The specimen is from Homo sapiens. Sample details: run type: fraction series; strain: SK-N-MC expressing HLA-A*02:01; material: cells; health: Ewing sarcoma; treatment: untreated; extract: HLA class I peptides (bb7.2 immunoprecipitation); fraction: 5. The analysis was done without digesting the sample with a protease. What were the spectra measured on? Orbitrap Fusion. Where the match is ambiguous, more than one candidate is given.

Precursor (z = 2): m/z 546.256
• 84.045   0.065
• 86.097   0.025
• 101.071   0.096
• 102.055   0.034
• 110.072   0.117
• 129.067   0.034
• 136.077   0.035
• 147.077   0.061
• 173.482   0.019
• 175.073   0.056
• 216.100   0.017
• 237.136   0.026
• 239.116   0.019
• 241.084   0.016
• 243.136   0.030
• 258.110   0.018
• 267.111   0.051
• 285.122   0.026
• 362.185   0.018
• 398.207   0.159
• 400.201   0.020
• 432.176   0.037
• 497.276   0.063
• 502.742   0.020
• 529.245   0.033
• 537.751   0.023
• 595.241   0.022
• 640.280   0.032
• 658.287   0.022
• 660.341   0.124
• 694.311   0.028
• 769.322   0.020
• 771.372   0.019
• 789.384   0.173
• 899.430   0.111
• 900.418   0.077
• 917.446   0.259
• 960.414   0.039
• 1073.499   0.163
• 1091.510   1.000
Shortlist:
* SSQEYVHEL, probability 0.99
Modifications: none; Theoretical neutral mass: 1090.4931 Da; Share of listed intensity explained: 90%; Bond coverage: 7 of 8; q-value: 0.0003; Protein match: Protein diaphanous homolog 2 (DIAPH2, O60879); Position in protein: 162-170
Fragment annotation:
- immonium E-H2O, 84.045
- immonium L/I, 86.097
- immonium Q, 101.071
- immonium E, 102.055
- immonium H, 110.072
- immonium Y, 136.077
- a2+, 147.077
- b2+, 175.073
- internal-SQ, 216.100
- internal-VH, 237.136
- internal-HE-CO, 239.116
- y2-H2O+, 243.136
- internal-QE, 258.110
- internal-HE, 267.111
- b3-H2O+, 285.122
- y3+, 398.207
- internal-YVH, 400.201
- b4+, 432.176
- y4+, 497.276
- y8++, 502.742
- internal-EYVH, 529.245
- precursor-NH3++, 537.751
- b5+, 595.241
- y5+, 660.341
- b6+, 694.311
- y6-H2O+, 771.372
- y6+, 789.384
- y7-H2O+, 899.430
- y7-NH3+, 900.418
- y7+, 917.446
- b8+, 960.414
- precursor+, 1091.510